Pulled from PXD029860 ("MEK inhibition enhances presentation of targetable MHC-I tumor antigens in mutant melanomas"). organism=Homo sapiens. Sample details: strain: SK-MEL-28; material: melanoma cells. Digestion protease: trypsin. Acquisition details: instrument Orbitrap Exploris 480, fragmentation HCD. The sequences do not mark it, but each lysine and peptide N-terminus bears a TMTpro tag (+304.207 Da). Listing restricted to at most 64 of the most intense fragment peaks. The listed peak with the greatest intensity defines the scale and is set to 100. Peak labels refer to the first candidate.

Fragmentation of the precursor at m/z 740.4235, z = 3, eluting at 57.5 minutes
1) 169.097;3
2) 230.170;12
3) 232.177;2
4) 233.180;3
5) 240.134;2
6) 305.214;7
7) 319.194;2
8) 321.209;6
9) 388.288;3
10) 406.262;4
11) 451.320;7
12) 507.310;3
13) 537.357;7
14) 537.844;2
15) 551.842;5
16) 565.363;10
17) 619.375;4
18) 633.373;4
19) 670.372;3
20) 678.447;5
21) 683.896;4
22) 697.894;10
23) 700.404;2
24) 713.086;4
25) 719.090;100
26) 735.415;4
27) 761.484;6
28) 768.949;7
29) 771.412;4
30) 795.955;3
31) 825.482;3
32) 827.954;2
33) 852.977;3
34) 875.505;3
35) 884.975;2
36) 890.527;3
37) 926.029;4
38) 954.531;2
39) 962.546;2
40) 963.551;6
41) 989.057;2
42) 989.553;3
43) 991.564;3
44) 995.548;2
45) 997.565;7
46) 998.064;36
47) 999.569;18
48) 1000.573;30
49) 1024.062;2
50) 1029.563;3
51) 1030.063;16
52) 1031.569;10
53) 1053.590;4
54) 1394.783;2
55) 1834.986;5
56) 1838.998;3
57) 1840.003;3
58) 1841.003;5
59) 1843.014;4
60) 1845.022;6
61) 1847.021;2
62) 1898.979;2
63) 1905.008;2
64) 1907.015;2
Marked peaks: 451.320 is y1 +K, 565.363 is y2 +N, 678.447 is y3 +I, 825.482 is y4 +M[Oxidation], 954.531 is y5 +E, 406.262 is b1 +T, 507.310 is b2 +T, 670.372 is b3 +Y, 551.842 is b4 2+ +K, 633.373 is b5 2+ +Y, 1394.783 is b6 +E, 697.894 is b6 2+, 771.412 is b7 2+ +M[Oxidation], 827.954 is b8 2+ +I, 884.975 is b9 2+ +N, 761.484 is y4-CH4SO, 890.527 is y5-CH4SO, 1053.590 is y6-CH4SO, 719.090 is precursor-CH4SO 3+, 305.214 is intact tag
Likeliest peptide: TTYKYEM[Oxidation]INK 99%
Theoretical neutral mass: 2218.2489 Da | Mass error: -0.1 ppm | Cleavages seen: 9 of 9 | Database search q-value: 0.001 | Protein match: Eukaryotic translation initiation factor 3 subunit L (EIF3L, Q9Y262) | Residues whose order the peaks leave open: none